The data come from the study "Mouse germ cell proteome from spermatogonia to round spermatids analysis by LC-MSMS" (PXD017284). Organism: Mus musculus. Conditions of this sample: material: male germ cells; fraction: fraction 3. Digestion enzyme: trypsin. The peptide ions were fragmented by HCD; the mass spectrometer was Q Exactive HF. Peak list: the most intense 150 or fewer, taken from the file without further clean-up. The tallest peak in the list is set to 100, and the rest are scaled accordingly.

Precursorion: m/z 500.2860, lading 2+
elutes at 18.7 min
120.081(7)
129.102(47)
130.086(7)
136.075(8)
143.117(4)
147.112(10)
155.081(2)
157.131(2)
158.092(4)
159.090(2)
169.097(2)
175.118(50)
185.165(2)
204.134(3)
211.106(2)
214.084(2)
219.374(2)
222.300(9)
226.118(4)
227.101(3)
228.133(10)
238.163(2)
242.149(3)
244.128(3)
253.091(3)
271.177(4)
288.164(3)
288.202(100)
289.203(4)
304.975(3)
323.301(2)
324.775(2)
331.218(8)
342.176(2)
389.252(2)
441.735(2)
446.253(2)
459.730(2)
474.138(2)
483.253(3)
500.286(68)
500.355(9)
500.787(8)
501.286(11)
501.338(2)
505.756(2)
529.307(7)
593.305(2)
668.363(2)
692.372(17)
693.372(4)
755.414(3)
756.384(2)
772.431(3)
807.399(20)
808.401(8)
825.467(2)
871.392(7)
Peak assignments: 175.118 y1, 331.218 y2, 772.431 y6, 228.133 b2, 342.176 b3, 158.092 y1-17, 755.414 y6-17, 211.106 b2-17, 500.286 parent^2+, 500.787 parent^2+ isotope
Proposed sequence: VQNLVDRR
Posterior probability: 95%
Alternative assignments: none found
Modifications: none
Calculated mass: 998.5621 Da
Error: -4.7 ppm
Cleavages seen: 4 of 7
Protein: tRNA N(3)-cytidine methyltransferase METTL2 (Mettl2, Q8BMK1)
Organism: Mus musculus
Observed mass: 998.557 Da
Stretches of unproven order: V1-Q2, L4-D6